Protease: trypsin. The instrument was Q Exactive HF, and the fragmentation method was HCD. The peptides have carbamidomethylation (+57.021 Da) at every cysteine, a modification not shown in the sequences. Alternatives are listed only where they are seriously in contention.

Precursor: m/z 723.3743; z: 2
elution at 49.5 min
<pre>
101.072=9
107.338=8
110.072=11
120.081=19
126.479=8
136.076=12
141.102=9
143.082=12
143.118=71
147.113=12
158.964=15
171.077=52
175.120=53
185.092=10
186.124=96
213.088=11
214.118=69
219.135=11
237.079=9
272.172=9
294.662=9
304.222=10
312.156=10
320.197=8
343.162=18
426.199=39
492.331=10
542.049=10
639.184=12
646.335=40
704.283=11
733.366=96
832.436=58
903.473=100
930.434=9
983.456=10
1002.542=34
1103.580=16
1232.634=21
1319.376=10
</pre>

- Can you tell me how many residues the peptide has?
  13 residues in total.

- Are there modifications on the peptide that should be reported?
  No reportable modification.

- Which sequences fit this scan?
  {"NVETVAVSPTICR": "firm"}

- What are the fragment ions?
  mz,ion
175.120,y1
185.092,internal SP
186.124,a2
214.118,b2
343.162,b3
426.199,b4-H2O
646.335,y5
733.366,y6
832.436,y7
903.473,y8
1002.542,y9
1103.580,y10
1232.634,y11

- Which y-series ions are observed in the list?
  y1, y5, y6, y7, y8, y9, y10 and y11.